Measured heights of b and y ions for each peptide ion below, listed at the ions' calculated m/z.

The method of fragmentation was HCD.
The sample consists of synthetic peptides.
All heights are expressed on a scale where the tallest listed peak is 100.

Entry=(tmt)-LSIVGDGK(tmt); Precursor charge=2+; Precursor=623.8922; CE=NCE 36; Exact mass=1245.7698
343.254  39% = b1; 376.276  8% = y1; 430.286  48% = b2
433.297  100% = y2; 543.370  40% = b3; 548.324  11% = y3
605.346  48% = y4; 642.439  29% = b4; 699.460  7% = b5
704.414  39% = y5; 814.487  47% = b6; 817.498  13% = y6
871.509  4% = b7; 904.530  39% = y7

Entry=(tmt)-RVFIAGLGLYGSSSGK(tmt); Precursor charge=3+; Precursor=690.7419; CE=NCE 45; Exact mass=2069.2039
193.639  8% = b1^2; 243.174  4% = b2^2; 316.708  16% = b3^2
373.250  13% = b4^2; 376.276  100% = y1; 386.271  30% = b1
408.768  17% = b5^2; 433.297  80% = y2; 437.279  66% = b6^2
485.340  11% = b2; 493.821  36% = b7^2; 520.329  66% = y3
522.332  90% = b8^2; 578.874  7% = b9^2; 607.361  45% = y4
632.408  15% = b3; 694.393  34% = y5; 745.492  16% = b4
751.415  68% = y6; 816.529  12% = b5; 873.551  54% = b6
914.478  25% = y7; 986.635  16% = b7; 1043.656  76% = b8

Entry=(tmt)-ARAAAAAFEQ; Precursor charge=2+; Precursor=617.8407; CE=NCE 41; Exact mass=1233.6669
147.076  87% = y1; 276.119  7% = y2; 301.207  9% = b1
335.714  17% = b5^2; 371.232  76% = b6^2; 406.751  100% = b7^2
457.308  15% = b2; 480.285  44% = b8^2; 528.346  5% = b3
544.806  28% = b9^2; 599.383  8% = b4; 670.420  18% = b5
741.457  56% = b6; 812.494  92% = b7; 934.474  6% = y9
959.562  17% = b8; 1088.605  10% = b9

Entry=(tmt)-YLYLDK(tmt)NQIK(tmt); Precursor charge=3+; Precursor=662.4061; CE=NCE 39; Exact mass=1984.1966
376.276  75% = y1; 393.234  100% = b1; 489.360  29% = y2
506.318  71% = b2; 544.863  21% = y5^2; 617.418  14% = y3
669.381  43% = b3; 684.900  7% = b7^2; 731.461  17% = y4
740.450  5% = y8^2; 748.929  7% = b8^2; 782.465  15% = b4
796.992  6% = y9^2; 897.492  48% = b5

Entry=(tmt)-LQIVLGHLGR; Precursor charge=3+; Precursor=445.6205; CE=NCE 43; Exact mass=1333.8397
175.119  12% = y1; 232.140  10% = y2; 241.645  8% = y4^2
270.156  4% = y5^2; 343.254  35% = b1; 345.224  18% = y3
471.313  100% = b2; 482.283  6% = y4; 539.305  22% = y5
584.397  28% = b3; 652.389  15% = y6; 683.465  6% = b4
751.457  3% = y7

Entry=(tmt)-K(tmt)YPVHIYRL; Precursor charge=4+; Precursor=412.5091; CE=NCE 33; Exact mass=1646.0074
282.679  1% = y4^2; 288.203  2% = y2; 294.218  18% = b1^2
351.208  15% = y5^2; 361.895  5% = b5^3; 375.749  100% = b2^2
424.276  16% = b3^2; 449.269  1% = y7^2; 451.266  57% = y3
473.810  87% = b4^2; 542.339  14% = b5^2; 564.350  44% = y4
587.428  1% = b1; 701.409  16% = y5; 750.491  1% = b2
800.478  2% = y6; 946.613  2% = b4

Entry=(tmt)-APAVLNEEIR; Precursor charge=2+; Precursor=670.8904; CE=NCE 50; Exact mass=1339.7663
175.119  100% = y1; 288.203  78% = y2; 301.207  84% = b1
398.260  15% = b2; 417.246  14% = y3; 469.297  75% = b3
546.288  6% = y4; 568.366  76% = b4; 660.331  6% = y5
681.450  18% = b5; 773.415  7% = y6; 795.493  7% = b6
872.484  5% = y7; 943.521  4% = y8; 1040.573  8% = y9

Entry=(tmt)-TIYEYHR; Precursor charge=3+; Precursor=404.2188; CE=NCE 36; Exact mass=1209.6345
156.593  10% = y2^2; 175.119  79% = y1; 312.178  37% = y2
331.218  100% = b1; 444.302  94% = b2; 475.241  46% = y3
604.284  31% = y4; 607.365  24% = b3; 736.408  6% = b4